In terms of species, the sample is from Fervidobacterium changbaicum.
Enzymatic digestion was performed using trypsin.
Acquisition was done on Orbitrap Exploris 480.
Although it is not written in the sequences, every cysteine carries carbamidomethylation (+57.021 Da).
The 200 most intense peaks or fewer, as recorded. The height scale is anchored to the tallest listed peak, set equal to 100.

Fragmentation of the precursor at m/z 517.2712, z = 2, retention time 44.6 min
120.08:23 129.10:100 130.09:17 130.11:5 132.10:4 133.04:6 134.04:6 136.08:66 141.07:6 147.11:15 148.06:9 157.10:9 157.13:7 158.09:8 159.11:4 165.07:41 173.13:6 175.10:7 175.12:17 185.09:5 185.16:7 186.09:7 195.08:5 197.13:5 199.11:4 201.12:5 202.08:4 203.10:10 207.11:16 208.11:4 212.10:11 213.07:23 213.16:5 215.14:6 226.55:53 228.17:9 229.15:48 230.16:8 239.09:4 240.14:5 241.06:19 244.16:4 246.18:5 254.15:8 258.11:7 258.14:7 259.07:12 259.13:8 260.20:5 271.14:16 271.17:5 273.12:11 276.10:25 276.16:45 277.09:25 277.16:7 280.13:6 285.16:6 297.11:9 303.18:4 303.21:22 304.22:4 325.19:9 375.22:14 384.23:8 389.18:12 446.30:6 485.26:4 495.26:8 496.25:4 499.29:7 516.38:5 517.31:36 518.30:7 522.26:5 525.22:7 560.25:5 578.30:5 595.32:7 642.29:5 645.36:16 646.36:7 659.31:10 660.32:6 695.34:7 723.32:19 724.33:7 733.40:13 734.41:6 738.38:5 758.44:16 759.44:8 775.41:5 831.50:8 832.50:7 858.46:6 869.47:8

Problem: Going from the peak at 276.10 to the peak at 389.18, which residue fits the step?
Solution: Difference 113.08, in line with leucine or isoleucine (L/I) (residue mass 113.08).

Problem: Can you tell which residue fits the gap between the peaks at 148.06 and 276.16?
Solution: The gap is 128.10, which matches lysine (K), residue mass 128.09.

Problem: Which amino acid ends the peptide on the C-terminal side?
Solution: Glutamate (E).

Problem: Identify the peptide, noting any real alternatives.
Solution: M[Oxidation]QLGNVVKE
Confidence: 99%

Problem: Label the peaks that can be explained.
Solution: y1 at 148.06 | b2-64 at 212.10 | y2-18 at 258.14 | b2-17 at 259.07 | y2-17 at 259.13 | b2 at 276.10 | y2 at 276.16 | y2 M+1 at 277.16 | b3-64 at 325.19 | y3 at 375.22 | b3 at 389.18 | b5-64 at 496.25 | b5 at 560.25 | b6-64 at 595.32 | b6-17 at 642.29 | y6 at 645.36 | y6 M+1 at 646.36 | b6 at 659.31 | b6 M+1 at 660.32 | y7 at 758.44 | y8-17 at 869.47

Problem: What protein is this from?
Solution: DNA-binding response regulator (CBS1_08385, A0ABX5QTY5), residues 124 to 132.

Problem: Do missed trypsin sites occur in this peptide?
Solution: The enzyme failed to cut after K8, giving a count of 1.